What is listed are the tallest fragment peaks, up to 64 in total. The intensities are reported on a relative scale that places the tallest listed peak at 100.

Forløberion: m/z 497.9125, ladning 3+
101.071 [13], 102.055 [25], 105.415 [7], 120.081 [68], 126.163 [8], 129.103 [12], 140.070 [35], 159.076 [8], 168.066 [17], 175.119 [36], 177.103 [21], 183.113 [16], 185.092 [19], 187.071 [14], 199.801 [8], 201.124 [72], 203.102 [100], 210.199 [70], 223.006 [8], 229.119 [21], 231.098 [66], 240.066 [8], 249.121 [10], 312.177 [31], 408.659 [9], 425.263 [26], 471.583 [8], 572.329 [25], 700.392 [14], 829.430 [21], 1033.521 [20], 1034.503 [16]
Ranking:
  TEVEGFEQFLHR, 99%
Theoretical neutral mass: 1490.7154 Da | Precursor error: +0.2 ppm | Cleavages seen: 8 of 11 | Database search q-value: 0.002 | From protein: 2-oxoglutarate dehydrogenase E1 component (odhA, P23129) | Residues: 196-207 | Observed mass: 1490.716 Da | Termini: one end was not made by the enzyme
What each peak is: 175.119 [y1 +R], 312.177 [y2 +H], 425.263 [y3 +L], 572.329 [y4 +F], 700.392 [y5 +Q], 829.430 [y6 +E], 1033.521 [y8 +GF], 231.098 [b2 +TE], 203.102 [a2], 159.076 [internal EG-CO], 187.071 [internal EG], 201.124 [internal EV-CO], 229.119 [internal EV], 101.071 [immonium Q], 102.055 [immonium E], 120.081 [immonium F]

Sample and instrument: Source organism: Bacillus subtilis subsp. subtilis str. 168. The enzyme used for digestion was trypsin. Spectra were acquired on Q Exactive.